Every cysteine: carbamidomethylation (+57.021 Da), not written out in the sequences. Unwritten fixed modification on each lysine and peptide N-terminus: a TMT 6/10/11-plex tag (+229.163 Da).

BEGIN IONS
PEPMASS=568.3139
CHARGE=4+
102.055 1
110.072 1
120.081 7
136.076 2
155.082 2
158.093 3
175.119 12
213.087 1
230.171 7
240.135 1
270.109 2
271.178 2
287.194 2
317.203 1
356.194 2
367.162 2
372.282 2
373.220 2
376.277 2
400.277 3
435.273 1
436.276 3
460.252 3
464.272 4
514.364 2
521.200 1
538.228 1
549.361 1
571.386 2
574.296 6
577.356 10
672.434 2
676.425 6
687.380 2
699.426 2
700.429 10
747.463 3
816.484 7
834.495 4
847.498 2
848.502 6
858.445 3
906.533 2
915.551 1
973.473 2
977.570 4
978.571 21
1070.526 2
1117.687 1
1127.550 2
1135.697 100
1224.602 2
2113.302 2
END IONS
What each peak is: y1+ = 175.119, y3+ = 373.220, y4+ = 460.252, y5+ = 574.296, y6+ = 687.380, y8+ = 858.445, y9+ = 973.473, y10+ = 1070.526, y11+ = 1127.550, y12+ = 1224.602, b1+ = 317.203, b2+ = 464.272, b3+ = 577.356, b4+ = 676.425, b5+ = 747.463, b6+ = 834.495, y1-NH3+ = 158.093, y3-NH3+ = 356.194, b6-H2O+ = 816.484, b7-H2O+ = 915.551, a2+ = 436.276, a3+ = 549.361, GPD internal = 270.109, PGPD internal = 367.162, PGPDGN internal = 538.228, imm. F = 120.081, intact tag = 230.171
Peptide matches:
1. SFLVASVLPGPDGNINSPTR 0.99
Elemental formula: C98[13C]4H165N26[15N]O31
Bonds covered: 16 of 19
Protein: Pogo transposable element with ZNF domain (POGZ, Q7Z3K3)
Protein positions: 1322-1341
Taxon: Homo sapiens
Precursor neutral mass: 2269.226 Da
Order not fixed by the main ion series: V7-L8, G13-N14, P18-T19

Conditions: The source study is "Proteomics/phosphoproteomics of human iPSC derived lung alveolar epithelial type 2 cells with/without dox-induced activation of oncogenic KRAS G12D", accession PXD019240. The sample was sourced from Homo sapiens. Sample conditions: strain: iPSC line with NKX2-1 GFP and SFTPC tdTomato reporters; material: iPSC-derived alveolar epithelial type 2 cells; genotype: doxycycline-inducible KRAS G12D in AAVS1; extract: whole proteome; tmt mix: doxycycline vs vehicle. The protein sample was treated with trypsin for digestion. Tandem mass spectra were obtained on Q Exactive HF-X. Fragment peaks have been charge-reduced to 1+ wherever their charge could be determined.